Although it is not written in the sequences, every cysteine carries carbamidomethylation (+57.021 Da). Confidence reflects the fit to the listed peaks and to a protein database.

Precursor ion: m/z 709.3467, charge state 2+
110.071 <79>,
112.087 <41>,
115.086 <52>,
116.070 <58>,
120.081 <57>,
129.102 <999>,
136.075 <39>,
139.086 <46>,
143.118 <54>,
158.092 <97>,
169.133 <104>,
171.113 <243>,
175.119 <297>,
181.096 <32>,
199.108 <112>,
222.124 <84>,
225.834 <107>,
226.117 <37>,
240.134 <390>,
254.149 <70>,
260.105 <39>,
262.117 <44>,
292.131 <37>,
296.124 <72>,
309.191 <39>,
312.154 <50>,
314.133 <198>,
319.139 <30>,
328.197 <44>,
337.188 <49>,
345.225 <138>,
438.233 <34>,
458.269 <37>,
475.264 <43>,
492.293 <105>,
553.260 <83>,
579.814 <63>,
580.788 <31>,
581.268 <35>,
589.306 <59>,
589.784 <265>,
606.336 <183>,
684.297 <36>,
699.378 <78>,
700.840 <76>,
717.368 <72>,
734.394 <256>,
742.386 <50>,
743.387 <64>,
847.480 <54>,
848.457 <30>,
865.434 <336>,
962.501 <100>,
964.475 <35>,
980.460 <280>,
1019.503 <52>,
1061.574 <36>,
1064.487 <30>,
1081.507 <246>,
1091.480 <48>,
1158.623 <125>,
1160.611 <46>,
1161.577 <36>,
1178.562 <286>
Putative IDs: {"[-18.0106]-EKPTDMQNFGLR": "70%"}
Identified fragments: 240.134: b2; 865.434: y7; 175.119: y1; 1178.562: y10; 980.460: y8; 589.784: y10++; 734.394: y6; 1081.507: y9; 171.113: internal GL; 314.133: internal PTD; 606.336: y5; 345.225: y3; 199.108: internal PT; 492.293: y4; 158.092: y1-NH3; 222.124: b2-H2O; 553.260: b5; 700.840: p-NH3++; 717.368: y6-NH3; 296.124: internal PTD-H2O; 589.306: y5-NH3; 120.081: immonium F; 143.118: internal GL-CO; 337.188: b3; 262.117: internal NF; 328.197: y3-NH3; 475.264: y4-NH3; 112.087: immonium R-NH3; 260.105: internal MQ; 309.191: a3; 684.297: b6; 581.268: y10-NH3++; 438.233: b4; 181.096: internal PT-H2O; 319.139: internal NFG; 1064.487: y9-NH3

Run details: The sample comes from Homo sapiens. Recorded for this sample: strain: Expi293F; material: purified recombinant PBAF complex bound to acetylated nucleosome; treatment: DSS cross-linking with ADP-BeF3. Digestion of the proteins employed trypsin. For these measurements the instrument was Q Exactive and fragmentation was done by HCD.